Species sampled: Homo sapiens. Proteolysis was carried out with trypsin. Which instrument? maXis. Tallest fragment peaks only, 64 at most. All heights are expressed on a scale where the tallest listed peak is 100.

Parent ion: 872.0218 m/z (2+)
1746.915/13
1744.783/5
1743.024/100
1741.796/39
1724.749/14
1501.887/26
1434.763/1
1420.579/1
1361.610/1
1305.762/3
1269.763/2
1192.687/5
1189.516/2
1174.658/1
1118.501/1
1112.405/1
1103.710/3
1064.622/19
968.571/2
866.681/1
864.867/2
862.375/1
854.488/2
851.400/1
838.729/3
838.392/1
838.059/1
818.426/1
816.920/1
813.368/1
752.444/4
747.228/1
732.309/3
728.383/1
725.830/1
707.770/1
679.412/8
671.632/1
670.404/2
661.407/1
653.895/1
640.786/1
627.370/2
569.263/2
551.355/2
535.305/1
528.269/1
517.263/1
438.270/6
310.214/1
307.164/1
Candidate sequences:
1) LQPVLQPLPSPGVGGKR 0.90
Formula: C79H135N23O21; Calculated monoisotopic mass: 1742.0203 Da; Precursor error: +5.0 ppm; Explained intensity: 59%; Backbone bonds with an ion: 6 of 16; From protein: Collagen alpha-3(VI) chain (COL6A3, P12111); Observed mass: 1742.029 Da
Fragment annotation: internal PVL at 310.214, b(4) at 438.270, b(5) at 551.355, b(6)-H2O at 661.407, y(7) at 670.404, b(6) at 679.412, y(9) at 854.488, y(11) at 1064.622, y(12)-H2O at 1174.658, y(12) at 1192.687, y(13) at 1305.762, y(15) at 1501.887, parent at 1743.024